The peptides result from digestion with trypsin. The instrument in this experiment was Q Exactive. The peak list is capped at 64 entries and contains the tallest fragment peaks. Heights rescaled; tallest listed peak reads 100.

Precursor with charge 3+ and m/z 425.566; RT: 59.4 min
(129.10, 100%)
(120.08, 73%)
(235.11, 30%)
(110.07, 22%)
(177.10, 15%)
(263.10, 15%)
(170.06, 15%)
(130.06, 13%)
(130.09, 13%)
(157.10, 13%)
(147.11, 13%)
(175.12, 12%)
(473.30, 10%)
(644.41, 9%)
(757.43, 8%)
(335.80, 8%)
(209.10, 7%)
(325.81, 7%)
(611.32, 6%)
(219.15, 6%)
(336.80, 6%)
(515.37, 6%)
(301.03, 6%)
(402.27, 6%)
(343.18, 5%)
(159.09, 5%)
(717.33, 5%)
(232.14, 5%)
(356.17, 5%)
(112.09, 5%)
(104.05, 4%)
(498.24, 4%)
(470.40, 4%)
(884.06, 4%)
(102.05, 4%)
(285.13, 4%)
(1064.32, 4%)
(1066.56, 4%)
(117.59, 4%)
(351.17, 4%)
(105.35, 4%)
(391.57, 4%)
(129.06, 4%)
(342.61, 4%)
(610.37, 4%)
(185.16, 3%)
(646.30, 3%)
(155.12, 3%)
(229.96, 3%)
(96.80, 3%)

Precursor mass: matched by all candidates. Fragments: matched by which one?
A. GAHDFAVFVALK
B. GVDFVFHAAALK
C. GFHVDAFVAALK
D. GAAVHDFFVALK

B, i.e. GVDFVFHAAALK. b and y ions matched in the spectrum: 2 for A, 6 for B, 2 for C and 2 for D.

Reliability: confident
Peak annotations: 129.10 (a2), 120.08 (imm(F)), 235.11 (int. DF-CO), 110.07 (imm(H)), 263.10 (int. DF), 130.09 (y1-NH3), 157.10 (b2), 147.11 (y1), 473.30 (y5), 757.43 (y7), 209.10 (int. HA), 402.27 (y4), 356.17 (int. FHA), 285.13 (int. FH), 351.17 (int. HAAA), 610.37 (y6)